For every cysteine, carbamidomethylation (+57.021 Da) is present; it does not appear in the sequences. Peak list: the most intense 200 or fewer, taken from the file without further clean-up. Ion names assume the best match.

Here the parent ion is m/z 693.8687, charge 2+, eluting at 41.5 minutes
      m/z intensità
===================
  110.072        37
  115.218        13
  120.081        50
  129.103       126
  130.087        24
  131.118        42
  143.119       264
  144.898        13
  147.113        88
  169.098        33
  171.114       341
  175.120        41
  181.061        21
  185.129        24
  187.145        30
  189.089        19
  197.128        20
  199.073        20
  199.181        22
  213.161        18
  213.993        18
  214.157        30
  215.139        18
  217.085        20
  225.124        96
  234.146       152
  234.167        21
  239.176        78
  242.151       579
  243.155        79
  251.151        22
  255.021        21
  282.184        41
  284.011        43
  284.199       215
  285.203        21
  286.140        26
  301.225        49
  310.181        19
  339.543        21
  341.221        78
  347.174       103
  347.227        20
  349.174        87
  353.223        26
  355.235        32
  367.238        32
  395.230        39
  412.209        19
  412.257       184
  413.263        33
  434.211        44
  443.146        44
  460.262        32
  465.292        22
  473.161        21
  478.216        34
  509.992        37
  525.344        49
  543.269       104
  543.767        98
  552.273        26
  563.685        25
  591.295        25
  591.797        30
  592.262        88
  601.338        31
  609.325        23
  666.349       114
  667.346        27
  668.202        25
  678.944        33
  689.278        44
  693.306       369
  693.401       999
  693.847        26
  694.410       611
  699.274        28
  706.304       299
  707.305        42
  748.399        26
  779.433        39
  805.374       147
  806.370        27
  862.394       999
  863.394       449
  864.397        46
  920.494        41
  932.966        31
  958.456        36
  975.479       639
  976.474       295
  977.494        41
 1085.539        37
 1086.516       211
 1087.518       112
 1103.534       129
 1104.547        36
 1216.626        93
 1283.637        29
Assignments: 147.113 y1, 234.146 y2, 349.174 y3, 478.216 y4, 592.262 y5, 706.304 y6, 805.374 y7, 862.394 y8, 975.479 y9, 1103.534 y10, 552.273 y10^2, 1216.626 y11, 171.114 b2, 284.199 b3, 412.257 b4, 525.344 b5, 129.103 y1-H2O, 130.087 y1-NH3, 689.278 y6-NH3, 958.456 y9-NH3, 1086.516 y10-NH3, 543.269 y10-H2O^2, 395.230 b4-NH3, 143.119 a2, 213.161 int. VL, 214.157 int. LQ-CO, 242.151 int. LQ, 341.221 int. VLQ, 355.235 int. LQL, 243.155 int. LQ 13C, 285.203 b3 13C, 413.263 b4 13C, 543.767 y10-H2O^2 13C, 707.305 y6 13C, 863.394 y8 13C, 864.397 y8 13C2, 976.474 y9 13C, 1087.518 y10-NH3 13C, 1104.547 y10 13C
Peptide: AVLQLGVNNEDSK, 99%
Formula: C58H99N17O22
Theoretical neutral mass: 1385.7151 Da
Cleavages seen: 11 of 12
Protein: COMM domain-containing protein 10 (COMMD10, Q9Y6G5)
Precursor neutral mass: 1385.723 Da

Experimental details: Organism: Homo sapiens. Precursors were fragmented using HCD.